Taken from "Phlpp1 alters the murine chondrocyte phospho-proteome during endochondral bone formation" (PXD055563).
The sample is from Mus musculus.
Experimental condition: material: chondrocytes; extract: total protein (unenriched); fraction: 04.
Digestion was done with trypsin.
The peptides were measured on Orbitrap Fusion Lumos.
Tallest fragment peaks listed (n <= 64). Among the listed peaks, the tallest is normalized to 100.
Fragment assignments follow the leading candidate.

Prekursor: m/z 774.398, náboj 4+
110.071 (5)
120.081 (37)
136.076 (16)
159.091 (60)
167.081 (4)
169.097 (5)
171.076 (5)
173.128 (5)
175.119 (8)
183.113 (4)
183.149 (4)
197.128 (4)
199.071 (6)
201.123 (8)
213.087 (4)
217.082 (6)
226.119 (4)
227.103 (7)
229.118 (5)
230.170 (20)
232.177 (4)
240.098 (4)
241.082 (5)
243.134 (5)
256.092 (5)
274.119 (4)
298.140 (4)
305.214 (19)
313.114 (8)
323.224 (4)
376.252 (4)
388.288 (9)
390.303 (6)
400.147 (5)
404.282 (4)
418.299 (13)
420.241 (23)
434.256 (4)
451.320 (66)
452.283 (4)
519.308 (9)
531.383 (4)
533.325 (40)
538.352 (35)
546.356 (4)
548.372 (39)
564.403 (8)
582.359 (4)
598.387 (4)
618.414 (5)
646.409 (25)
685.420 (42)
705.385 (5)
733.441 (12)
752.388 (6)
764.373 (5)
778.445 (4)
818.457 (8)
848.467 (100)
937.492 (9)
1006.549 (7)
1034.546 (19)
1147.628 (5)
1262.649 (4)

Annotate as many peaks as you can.
y1 (451.32) | y2 (538.35) | y3 (685.42) | b1 (420.24) | b2 (533.33) | b3 (646.41) | b4 (733.44) | b5 (848.47) | b6 (1034.55) | b7 (1147.63) | b8 (1262.65) | a3 (618.41) | a6 (1006.55) | int. LS-CO (173.13) | int. LS-H2O (183.11) | int. SE-H2O (199.07) | int. LS (201.12) | int. SE (217.08) | int. LD (229.12) | F immonium (120.08) | W immonium (159.09) | intact tag (305.21)

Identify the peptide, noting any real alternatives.
(+304.21)-DLLSDWLDSTGGSEVTDNSIFSK(+304.21) (99%)

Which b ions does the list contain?
b1, b2, b3, b4, b5, b6, b7 and b8.

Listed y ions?
y1, y2 and y3.

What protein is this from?
Cysteine--tRNA ligase, cytoplasmic (Cars1, Q9ER72), residues 275 to 297.